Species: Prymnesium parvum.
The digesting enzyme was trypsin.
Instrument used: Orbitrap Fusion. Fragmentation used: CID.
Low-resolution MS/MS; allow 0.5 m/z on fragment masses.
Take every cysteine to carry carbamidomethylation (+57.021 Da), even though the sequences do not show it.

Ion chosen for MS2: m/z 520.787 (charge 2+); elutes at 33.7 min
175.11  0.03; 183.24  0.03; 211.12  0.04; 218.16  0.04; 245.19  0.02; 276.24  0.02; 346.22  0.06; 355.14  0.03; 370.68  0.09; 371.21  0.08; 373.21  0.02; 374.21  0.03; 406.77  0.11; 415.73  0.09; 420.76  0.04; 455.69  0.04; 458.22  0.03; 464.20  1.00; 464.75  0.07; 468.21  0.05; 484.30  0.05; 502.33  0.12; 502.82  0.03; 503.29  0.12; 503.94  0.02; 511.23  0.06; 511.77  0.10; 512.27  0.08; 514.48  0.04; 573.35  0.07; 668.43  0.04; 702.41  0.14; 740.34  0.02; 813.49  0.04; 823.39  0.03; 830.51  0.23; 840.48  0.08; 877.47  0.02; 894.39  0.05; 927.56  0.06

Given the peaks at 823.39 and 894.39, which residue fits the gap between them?
Observed 71.00, residue mass 71.04, matched to alanine (A).

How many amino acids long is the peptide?
Residues: 9.

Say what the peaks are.
y2	218.16
y3	346.22
y5	573.35
y6	702.41
y7	830.51
y7++	415.73
y8	927.56
y8++	464.20
b2	211.12
b4	468.21
b7	823.39
b8	894.39
y7-NH3	813.49
y7-H2O++	406.77
b8-NH3	877.47
a2	183.24
p-H2O++	511.77

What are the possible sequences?
LPQENLQAK
Est. probability: 0.99